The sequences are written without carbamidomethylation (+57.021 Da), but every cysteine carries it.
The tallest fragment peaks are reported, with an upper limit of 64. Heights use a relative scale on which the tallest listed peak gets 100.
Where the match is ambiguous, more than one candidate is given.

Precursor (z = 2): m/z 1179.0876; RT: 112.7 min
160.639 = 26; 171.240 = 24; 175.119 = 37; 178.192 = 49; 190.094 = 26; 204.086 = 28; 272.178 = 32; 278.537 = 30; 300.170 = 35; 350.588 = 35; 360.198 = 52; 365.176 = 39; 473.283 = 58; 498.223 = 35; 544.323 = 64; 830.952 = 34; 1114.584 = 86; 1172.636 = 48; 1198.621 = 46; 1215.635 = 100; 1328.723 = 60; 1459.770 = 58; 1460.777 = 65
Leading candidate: TAVDGPDLEMLTGQER[Deamidated]VALANR (confidence 90%)
Calculated monoisotopic mass: 2356.1693 Da; Explained intensity: 59%; Bond coverage: 8 of 21; Protein match: Peptidyl-prolyl cis-trans isomerase FKBP8 (FKBP8, Q14318); Residues: 202-223; Organism: Homo sapiens; Observed mass: 2356.161 Da; Order not shown by the fragments: T1-E9, G13-V17, A20-N21
Identified fragments: y11 = 1215.635, y10 = 1114.584, y13 M+1 = 1460.777, y5 = 544.323, y12 = 1328.723, y4 = 473.283, y13 = 1459.770, y3 = 360.198, y11-NH3 = 1198.621, y1 = 175.119

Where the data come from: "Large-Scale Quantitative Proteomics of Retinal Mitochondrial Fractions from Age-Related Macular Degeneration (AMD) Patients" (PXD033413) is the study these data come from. Sample source (organism): Homo sapiens. Recorded for this sample: material: retinal pigment epithelium, organelle-enriched fraction; clinical group: early AMD (Minnesota Grading System stage 2). The peptides come from proteins digested with trypsin. Instrument of acquisition: Orbitrap Fusion Lumos.